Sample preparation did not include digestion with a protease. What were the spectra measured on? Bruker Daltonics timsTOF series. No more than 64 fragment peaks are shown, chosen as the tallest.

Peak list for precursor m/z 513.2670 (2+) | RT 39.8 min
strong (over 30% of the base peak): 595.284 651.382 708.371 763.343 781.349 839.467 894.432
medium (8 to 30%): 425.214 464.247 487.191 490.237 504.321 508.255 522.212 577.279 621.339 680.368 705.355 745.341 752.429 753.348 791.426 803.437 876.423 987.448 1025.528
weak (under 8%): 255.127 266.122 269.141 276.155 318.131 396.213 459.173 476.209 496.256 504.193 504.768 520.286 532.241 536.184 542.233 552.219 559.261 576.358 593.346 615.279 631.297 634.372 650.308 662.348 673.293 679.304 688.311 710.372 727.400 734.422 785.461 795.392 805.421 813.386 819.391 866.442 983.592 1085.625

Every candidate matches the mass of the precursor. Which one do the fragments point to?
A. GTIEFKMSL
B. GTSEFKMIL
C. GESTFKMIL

Answer: C
Match counts for b and y ions: 1 for A, 6 for B and 8 for C.

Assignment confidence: 99%
Ions assigned: 318.131 = internal EST | 464.247 = internal STFK | 504.321 = y4 | 508.255 = internal TFKM | 520.286 = internal FKMI | 522.212 = b5 | 650.308 = b6 | 651.382 = y5 | 734.422 = y6-H2O | 752.429 = y6 | 753.348 = a7 | 763.343 = b7-H2O | 781.349 = b7 | 839.467 = y7 | 866.442 = a8 | 876.423 = b8-H2O | 894.432 = b8 | 1025.528 = parent